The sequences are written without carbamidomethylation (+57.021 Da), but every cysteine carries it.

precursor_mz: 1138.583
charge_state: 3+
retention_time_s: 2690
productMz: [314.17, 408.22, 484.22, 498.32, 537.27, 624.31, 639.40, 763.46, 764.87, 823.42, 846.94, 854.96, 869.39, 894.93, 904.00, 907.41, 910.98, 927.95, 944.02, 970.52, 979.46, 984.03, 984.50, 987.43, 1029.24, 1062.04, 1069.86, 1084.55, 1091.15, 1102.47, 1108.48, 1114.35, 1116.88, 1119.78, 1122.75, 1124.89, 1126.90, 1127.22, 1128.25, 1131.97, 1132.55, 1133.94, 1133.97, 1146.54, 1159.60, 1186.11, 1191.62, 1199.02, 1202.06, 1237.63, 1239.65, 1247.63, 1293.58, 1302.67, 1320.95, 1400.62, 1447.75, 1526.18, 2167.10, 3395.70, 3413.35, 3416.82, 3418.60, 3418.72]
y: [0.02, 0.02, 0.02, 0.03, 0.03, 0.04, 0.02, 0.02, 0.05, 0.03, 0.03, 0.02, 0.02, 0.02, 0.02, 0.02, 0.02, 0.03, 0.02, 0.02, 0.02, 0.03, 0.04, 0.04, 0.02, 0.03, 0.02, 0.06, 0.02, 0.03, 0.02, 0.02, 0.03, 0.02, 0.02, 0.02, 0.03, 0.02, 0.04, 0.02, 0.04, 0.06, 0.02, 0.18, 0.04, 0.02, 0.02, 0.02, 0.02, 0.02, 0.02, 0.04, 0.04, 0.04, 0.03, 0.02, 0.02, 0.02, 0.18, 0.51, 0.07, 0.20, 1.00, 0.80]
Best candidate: EQLKNAEETGDNAKPVEISLPTLNGEVENFK
Confidence in the match: 90%
Molecular formula: C147H237N39O54; Calculated mass: 3412.6998 Da; Bond coverage: 9 of 30; Protein's organism: Chryseobacterium nematophagum
Ion assignments: 408.22 y3; 537.27 y4; 624.31 y11^2; 764.87 b14^2; 1132.55 b21^2; 1186.11 y22^2; 1239.65 b23^2; 1247.63 y11; 1400.62 b13; 1447.75 y13; 2167.10 b20

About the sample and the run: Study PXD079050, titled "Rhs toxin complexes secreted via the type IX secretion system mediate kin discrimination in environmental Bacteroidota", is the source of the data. Material from Chryseobacterium nematophagum was analysed. Proteolysis was carried out with trypsin. The mass spectrometer was timsTOF HT.